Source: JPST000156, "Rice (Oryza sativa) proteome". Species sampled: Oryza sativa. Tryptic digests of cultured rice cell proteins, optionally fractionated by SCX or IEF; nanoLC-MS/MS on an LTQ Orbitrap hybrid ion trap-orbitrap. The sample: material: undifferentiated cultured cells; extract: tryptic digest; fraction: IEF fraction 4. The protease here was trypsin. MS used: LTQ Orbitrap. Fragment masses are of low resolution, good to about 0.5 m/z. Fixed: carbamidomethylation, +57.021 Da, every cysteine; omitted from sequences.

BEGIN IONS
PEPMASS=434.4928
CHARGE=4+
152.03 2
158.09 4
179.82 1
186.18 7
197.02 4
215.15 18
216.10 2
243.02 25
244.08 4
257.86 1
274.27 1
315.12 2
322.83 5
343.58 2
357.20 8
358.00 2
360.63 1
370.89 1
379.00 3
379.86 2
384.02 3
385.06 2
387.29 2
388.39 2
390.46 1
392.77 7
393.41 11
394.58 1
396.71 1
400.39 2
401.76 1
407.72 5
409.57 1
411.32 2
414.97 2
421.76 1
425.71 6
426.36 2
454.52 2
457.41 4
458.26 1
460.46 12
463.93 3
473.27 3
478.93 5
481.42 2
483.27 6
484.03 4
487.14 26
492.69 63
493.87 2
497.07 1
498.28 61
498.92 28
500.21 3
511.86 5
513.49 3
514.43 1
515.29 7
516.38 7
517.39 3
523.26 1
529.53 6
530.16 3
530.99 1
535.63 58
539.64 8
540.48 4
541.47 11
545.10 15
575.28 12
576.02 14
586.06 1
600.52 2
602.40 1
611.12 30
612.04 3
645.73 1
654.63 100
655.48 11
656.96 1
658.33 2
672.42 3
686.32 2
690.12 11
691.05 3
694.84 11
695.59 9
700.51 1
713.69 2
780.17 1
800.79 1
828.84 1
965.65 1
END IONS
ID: LENASAALHDLSLRPK, 0.99
PTMs: none
Formula: C75H127N23O24
Monoisotopic mass: 1733.9424 Da
Bonds covered: 11 of 15
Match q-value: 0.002
Peak labels:
m/z 513.49: y4
m/z 600.52: y5
m/z 483.27: y8++
m/z 539.64: y9++
m/z 575.28: y10++
m/z 611.12: y11++
m/z 654.63: y12++
m/z 690.12: y13++
m/z 460.46: y13+++
m/z 541.47: y15+++
m/z 243.02: b2
m/z 357.20: b3
m/z 515.29: b5
m/z 511.86: b10++
m/z 215.15: a2
m/z 358.00: b3 isotope